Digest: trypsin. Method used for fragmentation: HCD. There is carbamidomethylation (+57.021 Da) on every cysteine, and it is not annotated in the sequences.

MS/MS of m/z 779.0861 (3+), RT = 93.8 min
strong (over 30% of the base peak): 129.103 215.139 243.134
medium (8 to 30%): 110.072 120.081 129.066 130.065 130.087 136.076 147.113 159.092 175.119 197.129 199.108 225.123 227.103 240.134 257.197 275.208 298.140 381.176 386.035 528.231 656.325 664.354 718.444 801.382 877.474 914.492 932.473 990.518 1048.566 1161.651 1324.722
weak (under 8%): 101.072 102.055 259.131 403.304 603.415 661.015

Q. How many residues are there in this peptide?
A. Its length is 21 residues.

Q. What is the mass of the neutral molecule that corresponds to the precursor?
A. Subtract 1.00728 from the m/z and multiply the result by 3: 2334.236 Da.

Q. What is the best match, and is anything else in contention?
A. ELIPEATEKYLGGTDDTVKKK
Assignment confidence: 0.99
Also possible: none

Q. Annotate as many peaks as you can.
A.
102.06 a1
129.10 y1-18
130.09 y1-17
136.08 imm(Y)
147.11 y1
199.11 internal PE-28
215.14 a2
225.12 b2-18
227.10 internal PE
243.13 b2
257.20 y2-18
275.21 y2
298.14 internal PEA
403.30 y3
528.23 internal PEATE
603.42 y5
656.33 internal PEATEK
718.44 y6
877.47 y16(2+)
990.52 y18(2+)
1048.57 y10
1161.65 y11
1324.72 y12